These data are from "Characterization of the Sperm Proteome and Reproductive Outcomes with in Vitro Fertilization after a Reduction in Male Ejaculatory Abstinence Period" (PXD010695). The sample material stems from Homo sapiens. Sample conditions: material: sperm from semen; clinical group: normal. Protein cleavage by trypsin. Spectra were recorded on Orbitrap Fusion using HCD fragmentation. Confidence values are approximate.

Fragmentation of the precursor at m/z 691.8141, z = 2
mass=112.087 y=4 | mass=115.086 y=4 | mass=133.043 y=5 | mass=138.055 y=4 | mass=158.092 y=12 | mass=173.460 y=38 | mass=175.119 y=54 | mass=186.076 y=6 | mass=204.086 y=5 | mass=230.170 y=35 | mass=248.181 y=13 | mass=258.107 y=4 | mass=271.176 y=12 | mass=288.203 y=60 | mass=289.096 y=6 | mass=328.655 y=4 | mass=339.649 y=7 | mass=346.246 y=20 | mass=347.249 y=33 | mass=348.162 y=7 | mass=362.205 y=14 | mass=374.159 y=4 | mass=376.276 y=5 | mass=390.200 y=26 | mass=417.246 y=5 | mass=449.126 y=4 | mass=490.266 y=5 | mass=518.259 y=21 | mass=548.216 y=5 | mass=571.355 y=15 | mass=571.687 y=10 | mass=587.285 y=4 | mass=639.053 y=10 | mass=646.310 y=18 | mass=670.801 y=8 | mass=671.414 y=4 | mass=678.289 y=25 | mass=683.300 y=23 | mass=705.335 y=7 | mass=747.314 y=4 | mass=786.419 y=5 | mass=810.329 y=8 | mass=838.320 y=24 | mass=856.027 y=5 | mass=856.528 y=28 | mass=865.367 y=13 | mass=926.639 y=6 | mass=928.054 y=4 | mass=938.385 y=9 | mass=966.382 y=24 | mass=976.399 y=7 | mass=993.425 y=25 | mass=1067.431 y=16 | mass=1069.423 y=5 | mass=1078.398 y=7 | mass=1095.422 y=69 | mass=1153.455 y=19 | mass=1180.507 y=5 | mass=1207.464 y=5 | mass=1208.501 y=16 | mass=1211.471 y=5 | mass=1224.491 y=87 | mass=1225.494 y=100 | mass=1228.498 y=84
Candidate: [+229.1629]-C[+57.0215]QC[+57.0215]C[+57.0215]QELR
Probability correct: 99%
Runners-up: none in contention
Modifications: a TMT 6/10/11-plex tag on the N-terminus, carbamidomethylation on C1, carbamidomethylation on C3 and carbamidomethylation on C4; Chemical formula: C50[13C]4H92N17[15N]O18S3; Calculated mass: 1381.6104 Da; Precursor mass error: +2.4 ppm; Intensity explained: 49%; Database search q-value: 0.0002; Protein: Mucin-5AC (MUC5AC, P98088); Protein's organism: Homo sapiens; Neutral mass: 1381.614 Da; Stretches of unproven order: none
Annotated peaks: 175.12 [y_1], 288.20 [y_2], 417.25 [y_3], 705.34 [y_5], 865.37 [y_6], 993.43 [y_7], 390.20 [b_1], 518.26 [b_2], 678.29 [b_3], 838.32 [b_4], 966.38 [b_5], 1095.42 [b_6], 1208.50 [b_7], 158.09 [y_1-NH3], 271.18 [y_2-NH3], 976.40 [y_7-NH3], 1078.40 [b_6-NH3], 362.21 [a_1], 490.27 [a_2], 810.33 [a_4], 938.39 [a_5], 1067.43 [a_6], 1180.51 [a_7], 683.30 [precursor-NH3++], 258.11 [internal-QE], 289.10 [internal-QC[+57.0215]], 449.13 [internal-QC[+57.0215]C[+57.0215]], 112.09 [imm. R-NH3], 133.04 [imm. C(cam)], 230.17 [tag ion]